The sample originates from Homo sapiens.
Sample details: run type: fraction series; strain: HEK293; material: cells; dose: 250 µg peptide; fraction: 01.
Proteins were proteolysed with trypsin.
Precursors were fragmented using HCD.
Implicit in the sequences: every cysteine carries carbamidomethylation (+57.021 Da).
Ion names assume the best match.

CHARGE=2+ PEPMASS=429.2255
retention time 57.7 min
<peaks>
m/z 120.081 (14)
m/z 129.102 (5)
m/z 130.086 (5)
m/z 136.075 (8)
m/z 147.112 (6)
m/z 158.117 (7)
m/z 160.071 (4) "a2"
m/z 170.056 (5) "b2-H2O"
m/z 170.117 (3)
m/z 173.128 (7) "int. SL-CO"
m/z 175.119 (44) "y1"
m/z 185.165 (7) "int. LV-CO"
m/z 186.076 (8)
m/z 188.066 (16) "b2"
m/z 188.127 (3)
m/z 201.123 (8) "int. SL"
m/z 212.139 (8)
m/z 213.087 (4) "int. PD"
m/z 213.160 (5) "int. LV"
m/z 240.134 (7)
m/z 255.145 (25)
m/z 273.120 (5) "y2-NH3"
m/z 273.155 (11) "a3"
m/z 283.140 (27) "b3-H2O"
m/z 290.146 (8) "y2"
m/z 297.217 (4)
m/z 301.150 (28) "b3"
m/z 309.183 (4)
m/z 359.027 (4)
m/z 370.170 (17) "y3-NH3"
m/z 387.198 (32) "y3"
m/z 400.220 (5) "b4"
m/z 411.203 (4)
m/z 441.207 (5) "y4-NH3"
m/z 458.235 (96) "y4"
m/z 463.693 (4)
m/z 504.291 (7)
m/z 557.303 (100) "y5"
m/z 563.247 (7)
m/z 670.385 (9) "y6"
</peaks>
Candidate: (+43.01)-GSLVAPDR, 0.99
Modifications: carbamylation on the N-terminus | Calculated monoisotopic mass: 856.4403 Da | Precursor error: -4.5 ppm | Organism: Homo sapiens | Neutral mass: 856.436 Da | Order not fixed by the main ion series: G1-S2